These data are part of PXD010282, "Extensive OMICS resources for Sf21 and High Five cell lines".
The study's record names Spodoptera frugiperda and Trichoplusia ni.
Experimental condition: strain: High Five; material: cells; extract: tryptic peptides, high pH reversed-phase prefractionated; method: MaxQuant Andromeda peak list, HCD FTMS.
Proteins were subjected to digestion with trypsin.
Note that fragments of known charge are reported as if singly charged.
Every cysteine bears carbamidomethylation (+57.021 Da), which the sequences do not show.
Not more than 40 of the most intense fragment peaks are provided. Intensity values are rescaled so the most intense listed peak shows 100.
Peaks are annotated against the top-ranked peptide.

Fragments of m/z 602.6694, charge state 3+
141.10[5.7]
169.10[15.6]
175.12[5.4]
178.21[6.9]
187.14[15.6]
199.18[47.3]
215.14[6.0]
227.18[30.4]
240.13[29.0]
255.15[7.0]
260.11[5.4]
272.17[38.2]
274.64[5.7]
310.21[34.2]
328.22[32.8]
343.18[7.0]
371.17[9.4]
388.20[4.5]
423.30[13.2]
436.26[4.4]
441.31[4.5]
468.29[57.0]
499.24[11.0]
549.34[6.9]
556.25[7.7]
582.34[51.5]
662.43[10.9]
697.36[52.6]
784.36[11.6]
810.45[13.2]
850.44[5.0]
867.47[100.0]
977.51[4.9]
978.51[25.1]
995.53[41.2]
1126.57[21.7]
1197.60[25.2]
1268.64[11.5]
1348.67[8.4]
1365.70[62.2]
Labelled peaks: 141.10 (int PA-CO) | 169.10 (int PA) | 175.12 (y1) | 187.14 (int IT-CO) | 199.18 (a2) | 215.14 (int IT) | 227.18 (b2) | 240.13 (int PAA) | 255.15 (y2-NH3) | 260.11 (int MQ) | 272.17 (y2) | 310.21 (b3-H2O) | 328.22 (b3) | 371.17 (int PAAM) | 423.30 (b4-H2O) | 441.31 (b4) | 468.29 (y4) | 556.25 (int PAAMQG) | 582.34 (y5) | 662.43 (b7-H2O) | 697.36 (y6) | 810.45 (y7) | 850.44 (y8-NH3) | 867.47 (y8) | 977.51 (y9-H2O) | 978.51 (y9-NH3) | 995.53 (y9) | 1126.57 (y10) | 1197.60 (y11) | 1268.64 (y12) | 1348.67 (y13-NH3) | 1365.70 (y13)
Plausible peptides:
  IITIPAAMQGLDNPVPR, probability 99%
Formula: C80H136N22O23S
Monoisotopic mass: 1804.9869 Da
Precursor error: -0.3 ppm
Bond coverage: 14 of 16
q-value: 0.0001
Order not shown by the fragments: P14-V15